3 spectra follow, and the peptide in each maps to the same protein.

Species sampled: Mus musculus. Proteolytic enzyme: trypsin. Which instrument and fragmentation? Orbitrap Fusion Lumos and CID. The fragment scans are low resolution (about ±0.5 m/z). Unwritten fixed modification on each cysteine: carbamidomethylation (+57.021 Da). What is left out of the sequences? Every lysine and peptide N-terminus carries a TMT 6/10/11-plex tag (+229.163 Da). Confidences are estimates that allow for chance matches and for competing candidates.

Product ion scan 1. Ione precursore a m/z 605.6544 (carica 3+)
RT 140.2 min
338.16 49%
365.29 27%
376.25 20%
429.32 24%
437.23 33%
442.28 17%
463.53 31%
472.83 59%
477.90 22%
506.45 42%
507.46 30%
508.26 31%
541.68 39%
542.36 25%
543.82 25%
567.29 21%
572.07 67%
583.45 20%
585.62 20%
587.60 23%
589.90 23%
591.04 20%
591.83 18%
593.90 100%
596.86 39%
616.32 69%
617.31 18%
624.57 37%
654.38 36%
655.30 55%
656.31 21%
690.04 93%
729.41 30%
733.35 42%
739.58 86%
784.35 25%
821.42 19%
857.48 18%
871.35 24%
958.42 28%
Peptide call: SEAVLQSSEFAVYR
Probability correct: 0.99
Annotation: {"y_2 +YR": 338.16, "y_3 +V": 437.23, "y_4 +A": 508.26, "y_5 +F": 655.30, "y_6 +E": 784.35, "y_7 +S": 871.35, "y_8 +S": 958.42, "y_9^2 +Q": 543.82, "b_4": 616.32, "b_5 +L": 729.41, "b_5^2": 365.29, "b_6 +Q": 857.48, "b_7^2 +S": 472.83, "b_10^2 +SEF": 654.38, "b_11^2 +A": 690.04, "b_12^2 +V": 739.58, "b_13^2 +Y": 821.42, "b_4+i": 617.31, "y_5+i": 656.31}

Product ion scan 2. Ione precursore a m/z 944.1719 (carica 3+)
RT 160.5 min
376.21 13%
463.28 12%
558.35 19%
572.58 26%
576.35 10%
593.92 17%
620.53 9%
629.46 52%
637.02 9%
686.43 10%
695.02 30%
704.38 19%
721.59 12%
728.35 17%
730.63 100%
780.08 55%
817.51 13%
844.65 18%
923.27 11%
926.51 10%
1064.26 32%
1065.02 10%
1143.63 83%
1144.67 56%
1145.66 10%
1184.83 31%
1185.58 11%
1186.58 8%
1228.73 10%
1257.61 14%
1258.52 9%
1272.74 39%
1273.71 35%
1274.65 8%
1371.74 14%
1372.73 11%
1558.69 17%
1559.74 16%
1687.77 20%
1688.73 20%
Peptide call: QAEGLSENGAAMAVEPTQIQLSK
Probability correct: 0.99
Annotation: {"y_1 +K": 376.21, "y_2 +S": 463.28, "y_3 +L": 576.35, "y_4 +Q": 704.38, "y_5 +I": 817.51, "y_8 +PTQ": 1143.63, "y_8^2": 572.58, "y_9 +E": 1272.74, "y_9^2": 637.02, "y_10 +V": 1371.74, "b_5": 728.35, "b_10": 1186.58, "b_10^2": 593.92, "b_11 +A": 1257.61, "b_11^2": 629.46, "b_12^2 +M": 695.02, "b_13^2 +A": 730.63, "b_14 +V": 1558.69, "b_14^2": 780.08, "b_15 +E": 1687.77, "b_15^2": 844.65, "b_19^2": 1064.26, "b_21^2 +QL": 1184.83, "b_7-H2O": 926.51, "b_11-H2O^2": 620.53, "b_3 or y_3-H2O": 558.35, "y_4-H2O or y_10^2": 686.43, "b_13-H2O^2 or y_11^2": 721.59, "y_8+i": 1144.67, "b_11+i": 1258.52, "y_9+i": 1273.71, "y_10+i": 1372.73, "b_14+i": 1559.74, "b_15+i": 1688.73}

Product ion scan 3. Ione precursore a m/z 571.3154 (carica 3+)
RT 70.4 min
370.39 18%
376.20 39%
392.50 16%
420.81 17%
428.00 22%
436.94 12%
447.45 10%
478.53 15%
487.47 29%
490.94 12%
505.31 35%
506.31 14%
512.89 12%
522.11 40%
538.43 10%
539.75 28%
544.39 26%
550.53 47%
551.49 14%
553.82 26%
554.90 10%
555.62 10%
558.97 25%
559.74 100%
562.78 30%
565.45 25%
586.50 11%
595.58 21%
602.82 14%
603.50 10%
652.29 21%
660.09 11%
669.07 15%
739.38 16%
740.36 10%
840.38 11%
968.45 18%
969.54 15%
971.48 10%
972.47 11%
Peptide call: TAALQSATSM(ox)EK
Probability correct: 0.99
Annotation: {"y_1 +K": 376.20, "y_2 +E": 505.31, "y_3 +M(ox)": 652.29, "y_4 +S": 739.38, "y_4^2": 370.39, "y_5 +T": 840.38, "y_5^2": 420.81, "b_4": 586.50, "b_7^2 +QSA": 436.94, "b_8^2 +T": 487.47, "b_11^2 +SM(ox)E": 669.07, "b_9-H2O^2": 522.11, "prec-H2O^3": 565.45, "y_2+i": 506.31, "y_4+i": 740.36}

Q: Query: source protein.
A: Dystrophin (Dmd, P11531).